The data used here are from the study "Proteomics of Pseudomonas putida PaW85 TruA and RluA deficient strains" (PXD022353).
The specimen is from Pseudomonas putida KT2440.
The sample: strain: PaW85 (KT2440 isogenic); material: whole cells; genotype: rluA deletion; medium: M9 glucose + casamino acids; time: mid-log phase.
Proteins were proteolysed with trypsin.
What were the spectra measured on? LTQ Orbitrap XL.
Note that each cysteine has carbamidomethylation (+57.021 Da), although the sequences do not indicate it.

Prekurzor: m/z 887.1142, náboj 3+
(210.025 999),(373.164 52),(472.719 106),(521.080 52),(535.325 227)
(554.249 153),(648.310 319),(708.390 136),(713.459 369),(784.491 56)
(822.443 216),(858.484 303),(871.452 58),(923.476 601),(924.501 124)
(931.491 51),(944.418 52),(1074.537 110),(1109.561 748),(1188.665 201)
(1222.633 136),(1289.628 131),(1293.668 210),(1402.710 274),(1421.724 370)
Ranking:
* PSSSTATGTATYLGAALWTASEPYKK, 0.90
Modified residues: none
Error: +1.1 ppm
Intensity explained: 42%
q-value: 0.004
Source protein: Membrane protein insertase YidC (yidC, P0A140)
Location: 225-250
Organism: Pseudomonas putida
Termini: one end was not made by the enzyme
Interpreted peaks: 535.33 (y4), 822.44 (y7), 923.48 (y8), 1109.56 (y9), 1222.63 (y10), 1293.67 (y11), 1421.72 (y13), 944.42 (b11-H2O)